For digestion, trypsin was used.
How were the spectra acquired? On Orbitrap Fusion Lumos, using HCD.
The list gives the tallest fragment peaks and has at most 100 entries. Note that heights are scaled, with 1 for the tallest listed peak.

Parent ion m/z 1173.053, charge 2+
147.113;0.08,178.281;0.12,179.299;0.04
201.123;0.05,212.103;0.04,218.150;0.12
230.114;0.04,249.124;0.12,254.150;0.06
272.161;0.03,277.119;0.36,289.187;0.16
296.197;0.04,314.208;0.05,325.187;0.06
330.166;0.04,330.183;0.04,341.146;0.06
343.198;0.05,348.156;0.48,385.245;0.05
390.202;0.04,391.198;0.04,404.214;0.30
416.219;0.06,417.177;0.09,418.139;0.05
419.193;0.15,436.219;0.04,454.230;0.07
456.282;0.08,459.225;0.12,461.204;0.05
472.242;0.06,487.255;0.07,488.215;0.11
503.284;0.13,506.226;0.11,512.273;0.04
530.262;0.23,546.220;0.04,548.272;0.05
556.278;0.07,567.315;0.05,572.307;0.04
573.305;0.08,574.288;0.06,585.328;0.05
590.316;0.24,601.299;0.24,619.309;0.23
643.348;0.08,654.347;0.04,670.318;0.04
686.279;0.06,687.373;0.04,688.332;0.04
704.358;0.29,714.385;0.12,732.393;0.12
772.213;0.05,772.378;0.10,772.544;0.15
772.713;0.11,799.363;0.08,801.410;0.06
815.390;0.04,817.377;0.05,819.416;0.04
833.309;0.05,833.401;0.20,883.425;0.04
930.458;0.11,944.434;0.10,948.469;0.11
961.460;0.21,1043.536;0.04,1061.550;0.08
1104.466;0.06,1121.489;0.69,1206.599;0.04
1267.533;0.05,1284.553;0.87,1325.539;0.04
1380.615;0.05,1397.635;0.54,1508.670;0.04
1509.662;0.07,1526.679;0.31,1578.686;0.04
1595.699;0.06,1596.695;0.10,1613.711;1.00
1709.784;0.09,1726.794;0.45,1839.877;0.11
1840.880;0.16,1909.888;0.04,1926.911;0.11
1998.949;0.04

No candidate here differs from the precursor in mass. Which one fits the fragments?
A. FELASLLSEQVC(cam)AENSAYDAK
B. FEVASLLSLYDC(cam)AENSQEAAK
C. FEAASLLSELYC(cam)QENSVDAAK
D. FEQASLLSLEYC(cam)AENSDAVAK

Option C: FEAASLLSELYC(cam)QENSVDAAK.

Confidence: firm
Explained peaks: y1 +K (147.113) | y2 +A (218.150) | y3 +A (289.187) | y4 +D (404.214) | y5 +V (503.284) | y6 +S (590.316) | y7 +N (704.358) | y8 +E (833.401) | y9 +Q (961.460) | y10 +C(cam) (1121.489) | y11 +Y (1284.553) | y12 +L (1397.635) | y13 +E (1526.679) | y14 +S (1613.711) | y15 +L (1726.794) | y16 +L (1839.877) | y17 +S (1926.911) | b2 +FE (277.119) | b3 +A (348.156) | b4 +A (419.193) | b5 +S (506.226) | b6 +L (619.309) | b7 +L (732.393) | b9 +SE (948.469) | b10 +L (1061.550) | y2-NH3 (201.123) | y3-NH3 (272.161) | y6-H2O (572.307) | y8-H2O (815.390) | y9-NH3 (944.434) | y10-NH3 (1104.466) | y11-NH3 (1267.533) | y12-NH3 (1380.615) | y13-H2O (1508.670) | y13-NH3 (1509.662) | y14-H2O (1595.699) | y14-NH3 (1596.695) | y15-NH3 (1709.784) | y17-NH3 (1909.888) | b5-H2O (488.215) | b6-H2O (601.299) | b7-H2O (714.385) | b8-H2O (801.410) | b9-H2O (930.458) | b10-H2O (1043.536) | b11-H2O (1206.599) | a2 (249.124) | a4 (391.198) | internal-AAS-H2O (212.103) | internal-AAS (230.114) | internal-SLL-H2O (296.197) | internal-SLL (314.208) | internal-LSE (330.166) | internal-AASL (343.198) | internal-ASLL (385.245) | internal-C(cam)QE (418.139) | y16 13C (1840.880)